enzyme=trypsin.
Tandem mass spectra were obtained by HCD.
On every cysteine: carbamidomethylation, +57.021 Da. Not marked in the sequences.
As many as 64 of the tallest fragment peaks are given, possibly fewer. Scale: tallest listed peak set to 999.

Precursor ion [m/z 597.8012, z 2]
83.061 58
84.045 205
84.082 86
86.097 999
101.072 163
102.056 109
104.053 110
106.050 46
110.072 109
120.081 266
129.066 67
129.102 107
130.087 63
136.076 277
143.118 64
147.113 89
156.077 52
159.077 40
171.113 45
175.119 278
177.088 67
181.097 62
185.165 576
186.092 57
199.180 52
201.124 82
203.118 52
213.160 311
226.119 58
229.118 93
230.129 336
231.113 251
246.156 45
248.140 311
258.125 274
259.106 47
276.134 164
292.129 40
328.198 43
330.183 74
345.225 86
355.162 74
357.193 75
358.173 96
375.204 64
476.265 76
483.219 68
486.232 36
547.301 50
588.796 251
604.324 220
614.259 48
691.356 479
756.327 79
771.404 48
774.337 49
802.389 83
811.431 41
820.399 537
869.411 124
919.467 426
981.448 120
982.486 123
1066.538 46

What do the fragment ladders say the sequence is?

Precursor (2+) at m/z 597.8012: neutral mass 1193.588 Da.

Reading from the C-terminal end, the y series starts at water plus a proton (19.018):
y1 175.119: +156.101 = R
y3 345.225: +170.106 = a gap consistent with A + V, or G + L/I
y4 476.265: +131.040 = M
y5 547.301: +71.036 = A
y6 604.324: +57.023 = G
y7 691.356: +87.032 = S
y8 820.399: +129.043 = E
y9 919.467: +99.068 = V
y10 1066.538: +147.071 = F
Mass difference, last y ion to MH+: 128.06 = Q

b series | from N-terminus | start H+ (1.007):
b2 276.134: +275.127 = a gap consistent with F + Q, or K + M(+15.99)
b3 375.204: +99.070 = V

Result: QFVESGAM[170.106]R, incomplete where a mass is shown.

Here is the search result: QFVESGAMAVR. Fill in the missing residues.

170.106 Da is AV, whose residues add up to 170.106.
Calculated mass 1193.586 Da; observed 1193.588 Da.

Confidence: confident
Annotation:
820.399 → y8
691.356 → y7
919.467 → y9
248.140 → a2
175.119 → y1
258.125 → b2-H2O
120.081 → imm F
588.796 → precursor-H2O²⁺
604.324 → y6
84.045 → imm E-H2O
276.134 → b2
101.072 → a1
104.053 → imm M
102.056 → imm E
358.173 → b3-NH3
229.118 → int(VE)
345.225 → y3
802.389 → y8-H2O
201.124 → int(VE-CO)
476.265 → y4
357.193 → b3-H2O
129.066 → int(GA)
375.204 → b3
143.118 → int(AV-CO)
547.301 → y5
259.106 → b2-NH3
1066.538 → y10
171.113 → int(AV)
328.198 → y3-NH3
486.232 → b4-H2O